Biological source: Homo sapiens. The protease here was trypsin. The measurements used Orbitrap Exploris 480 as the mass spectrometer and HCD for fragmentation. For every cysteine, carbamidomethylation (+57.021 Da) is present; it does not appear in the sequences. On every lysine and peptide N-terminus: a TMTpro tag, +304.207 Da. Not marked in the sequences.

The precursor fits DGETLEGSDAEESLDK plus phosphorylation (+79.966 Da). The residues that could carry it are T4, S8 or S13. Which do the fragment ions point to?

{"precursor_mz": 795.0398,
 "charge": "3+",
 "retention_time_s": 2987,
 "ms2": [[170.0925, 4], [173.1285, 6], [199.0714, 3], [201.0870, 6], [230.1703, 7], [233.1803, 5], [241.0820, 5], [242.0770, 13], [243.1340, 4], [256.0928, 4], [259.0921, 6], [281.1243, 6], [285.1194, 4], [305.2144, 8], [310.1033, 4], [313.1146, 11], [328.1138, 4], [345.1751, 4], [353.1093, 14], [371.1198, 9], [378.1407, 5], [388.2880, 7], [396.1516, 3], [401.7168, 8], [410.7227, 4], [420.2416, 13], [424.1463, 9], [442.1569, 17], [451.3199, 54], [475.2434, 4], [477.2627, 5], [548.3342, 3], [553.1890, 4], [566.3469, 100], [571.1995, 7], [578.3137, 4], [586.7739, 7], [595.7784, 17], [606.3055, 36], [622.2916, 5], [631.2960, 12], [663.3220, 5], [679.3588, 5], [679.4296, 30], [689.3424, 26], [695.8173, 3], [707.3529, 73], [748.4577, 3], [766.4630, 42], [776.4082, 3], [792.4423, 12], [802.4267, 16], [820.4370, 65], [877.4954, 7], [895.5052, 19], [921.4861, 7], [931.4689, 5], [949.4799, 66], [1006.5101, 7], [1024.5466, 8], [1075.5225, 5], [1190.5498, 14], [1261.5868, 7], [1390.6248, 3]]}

Evidence: b4 at 707.3529, b5 at 820.4370 and b6 at 949.4799. Fits S8. Does not fit T4. It is S8, and not S13, that fits y4 at 766.4630, y5 at 895.5052 and y6 at 1024.5466. The site is S8, that is, DGETLEGS(ph)DAEESLDK.

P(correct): 99%
Matched peaks: int(AE) 201.0870; int(EE-H2O) 241.0820; int(LE) 243.1340; int(EE) 259.0921; intact tag 305.2144; b1 420.2416; y1 451.3199; b2 477.2627; y2-H2O 548.3342; y2 566.3469; a3 578.3137; b3 606.3055; a4 679.3588; y3 679.4296; b4-H2O 689.3424; b4 707.3529; y4-H2O 748.4577; y4 766.4630; a5 792.4423; b5-H2O 802.4267; b5 820.4370; y5-H2O 877.4954; y5 895.5052; a6 921.4861; b6-H2O 931.4689; b6 949.4799; b7 1006.5101; y6 1024.5466; b8-H3PO4 1075.5225; b9-H3PO4 1190.5498; b10-H3PO4 1261.5868; b11-H3PO4 1390.6248